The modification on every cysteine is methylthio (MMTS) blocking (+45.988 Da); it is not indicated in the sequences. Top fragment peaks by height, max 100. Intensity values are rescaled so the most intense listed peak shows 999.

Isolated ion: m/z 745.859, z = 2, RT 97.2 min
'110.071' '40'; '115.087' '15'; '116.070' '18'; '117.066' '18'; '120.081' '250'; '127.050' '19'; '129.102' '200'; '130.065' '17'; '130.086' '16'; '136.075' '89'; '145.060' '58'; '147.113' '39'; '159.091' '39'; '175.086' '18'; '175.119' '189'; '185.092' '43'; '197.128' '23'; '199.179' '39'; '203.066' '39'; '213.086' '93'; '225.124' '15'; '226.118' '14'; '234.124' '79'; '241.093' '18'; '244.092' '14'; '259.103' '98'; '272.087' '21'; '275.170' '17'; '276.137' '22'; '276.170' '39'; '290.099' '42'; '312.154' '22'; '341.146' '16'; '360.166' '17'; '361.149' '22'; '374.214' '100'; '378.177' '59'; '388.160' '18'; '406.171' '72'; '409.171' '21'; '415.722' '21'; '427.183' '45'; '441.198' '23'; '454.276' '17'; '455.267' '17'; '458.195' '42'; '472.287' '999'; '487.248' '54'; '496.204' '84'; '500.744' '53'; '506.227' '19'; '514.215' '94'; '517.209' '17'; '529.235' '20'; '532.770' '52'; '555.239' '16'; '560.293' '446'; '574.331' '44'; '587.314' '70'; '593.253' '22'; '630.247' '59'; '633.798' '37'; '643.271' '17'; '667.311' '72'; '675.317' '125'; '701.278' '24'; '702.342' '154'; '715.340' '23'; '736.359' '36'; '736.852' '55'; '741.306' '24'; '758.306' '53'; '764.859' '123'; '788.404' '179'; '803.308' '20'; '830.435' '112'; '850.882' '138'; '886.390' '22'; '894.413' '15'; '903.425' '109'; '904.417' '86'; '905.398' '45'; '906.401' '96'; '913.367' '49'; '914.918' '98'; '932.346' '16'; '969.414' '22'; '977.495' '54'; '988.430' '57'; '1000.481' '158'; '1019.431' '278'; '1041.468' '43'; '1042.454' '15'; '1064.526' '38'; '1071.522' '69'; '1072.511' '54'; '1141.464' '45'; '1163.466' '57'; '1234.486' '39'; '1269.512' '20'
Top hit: (pyro)-QLSDSFKDDPSLR, 99%
Modifications: cyclisation to pyroglutamate on the N-terminus; Backbone bonds with an ion: 9 of 12; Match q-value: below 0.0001; Species: Saccharomyces cerevisiae; Neutral mass: 1489.703 Da; Stretches of unproven order: Q1-L2, P10-L12
Peak identities:
mz,ion
120.08,imm(F)
175.12,y1
185.09,internal-PS
197.13,a2
203.07,internal-SD
213.09,internal-DP
225.12,b2
272.09,internal-SDS-H2O
276.17,internal-FK
290.10,internal-SDS
312.15,b3
409.17,b4-H2O
415.72,y7++
427.18,b4
454.28,y4-H2O
455.27,y4-NH3
472.29,y4
496.20,b5-H2O
506.23,internal-FKDD
514.22,b5
532.77,y9++
587.31,y5
593.25,b11-H2O++
633.80,y11++
643.27,b6-H2O
702.34,y6
736.85,precursor-H2O++
830.44,y7
886.39,b8-H2O
904.42,b8
977.50,y8
1019.43,b9
1064.53,y9

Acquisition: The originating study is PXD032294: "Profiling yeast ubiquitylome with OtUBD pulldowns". Taxon: Saccharomyces cerevisiae. Conditions of this sample: material: whole cell lysate, affinity pulldown eluate; medium: YPD; time: mid-exponential phase. Proteolytic enzyme: trypsin. Instrument | Q Exactive.